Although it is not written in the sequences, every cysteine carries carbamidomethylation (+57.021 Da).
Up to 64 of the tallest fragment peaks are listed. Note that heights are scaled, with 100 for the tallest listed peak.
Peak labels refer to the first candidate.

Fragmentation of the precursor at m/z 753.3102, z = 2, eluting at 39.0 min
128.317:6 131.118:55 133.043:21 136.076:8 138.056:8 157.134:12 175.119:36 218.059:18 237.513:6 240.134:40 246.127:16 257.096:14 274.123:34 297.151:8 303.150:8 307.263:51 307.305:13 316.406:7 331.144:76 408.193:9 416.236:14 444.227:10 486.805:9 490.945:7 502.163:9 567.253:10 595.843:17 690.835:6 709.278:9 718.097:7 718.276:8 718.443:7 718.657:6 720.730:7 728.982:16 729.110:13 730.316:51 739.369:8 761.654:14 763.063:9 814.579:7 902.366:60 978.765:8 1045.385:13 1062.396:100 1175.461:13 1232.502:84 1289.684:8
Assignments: {"y1": 175.119, "y4": 567.253, "y5": 730.316, "y7": 902.366, "y8": 1062.396, "y10": 1232.502, "b2": 274.123, "b3": 331.144, "b4": 444.227, "a2": 246.127, "a3": 303.150, "a4": 416.236, "internal-CG": 218.059, "imm. C(cam)": 133.043, "imm. Y": 136.076}
Hits:
1. LCGLCGDYNYDR	fair
2. LCGICGDYNYDR	speculative

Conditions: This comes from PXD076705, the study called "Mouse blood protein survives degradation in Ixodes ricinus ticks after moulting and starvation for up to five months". The sample comes from Ixodes ricinus. Sample conditions: material: whole tick protein extract (pooled ticks). Cleaved with trypsin. The measurements used Q Exactive HF as the mass spectrometer and HCD for fragmentation.